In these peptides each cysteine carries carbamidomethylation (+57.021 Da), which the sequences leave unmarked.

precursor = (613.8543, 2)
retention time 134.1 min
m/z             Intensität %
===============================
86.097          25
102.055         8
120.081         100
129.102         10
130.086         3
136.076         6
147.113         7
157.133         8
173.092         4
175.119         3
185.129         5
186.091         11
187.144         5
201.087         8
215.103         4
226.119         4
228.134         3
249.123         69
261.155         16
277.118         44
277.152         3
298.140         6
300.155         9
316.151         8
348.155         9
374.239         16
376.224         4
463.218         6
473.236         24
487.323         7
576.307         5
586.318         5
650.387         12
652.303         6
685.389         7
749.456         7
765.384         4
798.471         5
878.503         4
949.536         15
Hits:
* VDTLIVIPNDK: 98%
Chemical formula: C55H95N13O18 | Calculated monoisotopic mass: 1225.6918 Da | Mass error: +1.8 ppm | Explained intensity: 21% | Precursor neutral mass: 1225.694 Da | Stretches of unproven order: V1-D2, P8-D10
Assignments: 147.113: y1 | 473.236: y4 | 586.318: y5 | 685.389: y6 | 798.471: y7 | 215.103: b2 | 316.151: b3 | 129.102: y1-H2O | 130.086: y1-NH3 | 298.140: b3-H2O | 86.097: imm L/I
Looks chimeric with: FEAEVYILNK (2+), giving 261.155: y2 | 277.118: b2 | 348.155: b3 | 374.239: y3 | 487.323: y4 | 650.387: y5 | 749.456: y6 | 878.503: y7 | 949.536: y8

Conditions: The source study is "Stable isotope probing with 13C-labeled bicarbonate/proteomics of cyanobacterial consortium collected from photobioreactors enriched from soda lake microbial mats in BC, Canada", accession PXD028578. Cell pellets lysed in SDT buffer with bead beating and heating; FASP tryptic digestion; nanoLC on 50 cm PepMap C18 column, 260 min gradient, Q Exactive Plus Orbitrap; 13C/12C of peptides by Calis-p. Protein digestion was performed with trypsin. Ions fragmented via HCD.